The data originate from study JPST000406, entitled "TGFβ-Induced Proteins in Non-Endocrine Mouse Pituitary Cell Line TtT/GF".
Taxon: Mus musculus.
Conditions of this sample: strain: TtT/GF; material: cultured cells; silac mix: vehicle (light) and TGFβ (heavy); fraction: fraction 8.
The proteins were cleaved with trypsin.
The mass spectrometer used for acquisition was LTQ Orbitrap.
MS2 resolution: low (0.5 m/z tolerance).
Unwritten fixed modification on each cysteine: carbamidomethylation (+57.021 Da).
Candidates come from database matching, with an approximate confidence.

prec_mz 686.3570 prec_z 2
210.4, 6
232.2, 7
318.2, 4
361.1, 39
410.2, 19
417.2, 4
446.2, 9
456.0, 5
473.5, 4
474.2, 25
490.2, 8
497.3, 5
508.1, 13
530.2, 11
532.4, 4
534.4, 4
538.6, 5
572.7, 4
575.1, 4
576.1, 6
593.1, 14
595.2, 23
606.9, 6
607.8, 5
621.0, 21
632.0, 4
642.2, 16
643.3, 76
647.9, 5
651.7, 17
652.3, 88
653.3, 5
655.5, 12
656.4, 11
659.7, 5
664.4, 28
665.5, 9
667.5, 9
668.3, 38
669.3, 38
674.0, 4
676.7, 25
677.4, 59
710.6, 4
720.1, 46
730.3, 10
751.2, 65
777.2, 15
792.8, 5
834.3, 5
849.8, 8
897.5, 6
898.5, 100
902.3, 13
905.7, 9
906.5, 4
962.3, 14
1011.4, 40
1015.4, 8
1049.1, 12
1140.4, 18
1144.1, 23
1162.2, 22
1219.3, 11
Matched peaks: 410.2 y4, 595.2 y6, 652.3 y7, 751.2 y8, 898.5 y9, 1011.4 y10, 1140.4 y11, 361.1 b3, 474.2 b4, 621.0 b5, 720.1 b6, 777.2 b7, 834.3 b8, 962.3 b9, 1049.1 b10, 1162.2 b11, 1219.3 b12, 456.0 b4-H2O, 446.2 a4, 593.1 a5, 677.4 precursor-H2O 2+, 653.3 y7 13C
Best candidate: CAEIFVGGQSIGK[+6.0201] (99%)
Chemical formula: C53[13C]6H96N16O19S | Monoisotopic mass: 1370.6960 Da | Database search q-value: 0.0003 | Species: Mus musculus | Residues the ladder does not order: C1-A2